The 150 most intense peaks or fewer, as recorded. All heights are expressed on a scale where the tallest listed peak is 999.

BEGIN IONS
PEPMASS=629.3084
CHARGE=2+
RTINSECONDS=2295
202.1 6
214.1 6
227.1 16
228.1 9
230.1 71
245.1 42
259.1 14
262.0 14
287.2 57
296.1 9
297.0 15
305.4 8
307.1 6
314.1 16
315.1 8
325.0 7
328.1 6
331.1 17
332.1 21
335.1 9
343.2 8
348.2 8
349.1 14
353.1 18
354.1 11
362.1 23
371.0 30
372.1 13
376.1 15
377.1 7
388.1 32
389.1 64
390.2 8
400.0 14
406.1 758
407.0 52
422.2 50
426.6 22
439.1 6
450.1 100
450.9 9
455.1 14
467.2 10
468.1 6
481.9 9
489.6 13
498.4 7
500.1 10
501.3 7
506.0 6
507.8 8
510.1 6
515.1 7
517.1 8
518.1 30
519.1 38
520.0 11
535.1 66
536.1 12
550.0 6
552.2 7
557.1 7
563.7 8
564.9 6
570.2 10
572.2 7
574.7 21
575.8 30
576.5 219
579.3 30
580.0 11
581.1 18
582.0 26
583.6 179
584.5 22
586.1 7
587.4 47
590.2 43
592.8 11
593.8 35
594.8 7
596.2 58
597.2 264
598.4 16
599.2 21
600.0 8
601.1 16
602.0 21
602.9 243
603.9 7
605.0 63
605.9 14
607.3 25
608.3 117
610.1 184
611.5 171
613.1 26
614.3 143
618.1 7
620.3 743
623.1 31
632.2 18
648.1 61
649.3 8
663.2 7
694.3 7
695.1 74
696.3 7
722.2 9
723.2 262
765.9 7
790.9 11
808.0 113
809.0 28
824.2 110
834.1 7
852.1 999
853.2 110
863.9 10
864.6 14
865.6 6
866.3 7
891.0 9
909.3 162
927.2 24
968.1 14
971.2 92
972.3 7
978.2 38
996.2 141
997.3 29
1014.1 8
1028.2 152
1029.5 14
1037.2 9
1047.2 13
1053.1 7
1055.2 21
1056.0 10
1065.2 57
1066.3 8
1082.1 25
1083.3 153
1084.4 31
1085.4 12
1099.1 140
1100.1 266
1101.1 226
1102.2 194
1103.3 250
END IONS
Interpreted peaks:
| m/z | ion |
|---|---|
| 406.1 | y4 |
| 535.1 | y5 +E |
| 648.1 | y6 +I |
| 808.0 | y7 +C(cam) |
| 971.2 | y8 +Y |
| 287.2 | b1 +(tmt)-G |
| 450.1 | b2 +Y |
| 610.1 | b3 +C(cam) |
| 723.2 | b4 +I |
| 852.1 | b5 +E |
| 909.3 | b6 +G |
| 996.2 | b7 +S |
| 1083.3 | b8 +S |
| 332.1 | y3-NH3 |
| 388.1 | y4-H2O |
| 389.1 | y4-NH3 |
| 518.1 | y5-NH3 |
| 422.2 | a2 |
| 582.0 | a3 |
| 824.2 | a5 |
| 620.3 | parent-H2O 2+ |
| 390.2 | y4-NH3 isotope |
| 407.0 | y4 isotope |
| 450.9 | b2 isotope |
| 536.1 | y5 isotope |
| 649.3 | y6 isotope |
| 809.0 | y7 isotope |
| 853.2 | b5 isotope |
| 972.3 | y8 isotope |
| 997.3 | b7 isotope |
| 1084.4 | b8 isotope |
Top candidate: (tmt)-GYC(cam)IEGSSR - 99%
Elemental formula: C49[13C]4H85N14[15N]O18S
Matched intensity: 51%
Cleavages seen: 8 of 8
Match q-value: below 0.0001
Protein match: Attractin-like protein 1 (Atrnl1, Q6A051)
Neutral mass: 1256.602 Da

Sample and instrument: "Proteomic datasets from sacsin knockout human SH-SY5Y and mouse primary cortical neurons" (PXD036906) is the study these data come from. The sample comes from Mus musculus. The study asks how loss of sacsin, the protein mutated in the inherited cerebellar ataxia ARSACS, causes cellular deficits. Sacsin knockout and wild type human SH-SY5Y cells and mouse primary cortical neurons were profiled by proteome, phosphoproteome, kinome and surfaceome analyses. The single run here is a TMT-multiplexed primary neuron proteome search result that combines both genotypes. Peptides were produced with trypsin as the protease. Fragmented by CID. Fragment tolerance: 0.5 m/z.